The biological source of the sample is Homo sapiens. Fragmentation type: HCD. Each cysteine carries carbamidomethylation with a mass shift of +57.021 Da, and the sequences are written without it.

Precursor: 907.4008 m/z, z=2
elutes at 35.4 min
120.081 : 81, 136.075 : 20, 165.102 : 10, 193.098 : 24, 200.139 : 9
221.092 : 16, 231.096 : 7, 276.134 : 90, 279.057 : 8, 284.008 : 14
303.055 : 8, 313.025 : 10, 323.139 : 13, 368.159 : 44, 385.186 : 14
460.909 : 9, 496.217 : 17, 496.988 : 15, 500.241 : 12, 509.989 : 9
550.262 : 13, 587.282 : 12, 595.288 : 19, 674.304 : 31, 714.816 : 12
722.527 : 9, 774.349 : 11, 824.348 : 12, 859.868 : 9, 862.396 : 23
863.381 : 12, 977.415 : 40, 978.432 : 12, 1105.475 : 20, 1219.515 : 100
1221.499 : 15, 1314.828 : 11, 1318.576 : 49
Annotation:
- y5, 500.241
- y6, 587.282
- y7, 674.304
- y9, 862.396
- y10, 977.415
- y11, 1105.475
- y12, 1219.515
- y13, 1318.576
- b2, 221.092
- b3, 368.159
- b4, 496.217
- b5, 595.288
- y14-H2O++, 714.816
- b14-NH3++, 774.349
- a2, 193.098
- internal FQ, 276.134
- imm. F, 120.081
- imm. Y, 136.075
Candidate: GYFQVNQN[+0.9840]STSSHLGSS, secure
Formula: C76H112N22O30; Calculated monoisotopic mass: 1812.7915 Da; Mass error: -2.4 ppm; Share of listed intensity explained: 74%; Bond coverage: 10 of 16; From protein: Protein-tyrosine sulfotransferase 2 (TPST2, O60704); Residues: 361-377; Organism: Homo sapiens; Neutral mass: 1812.787 Da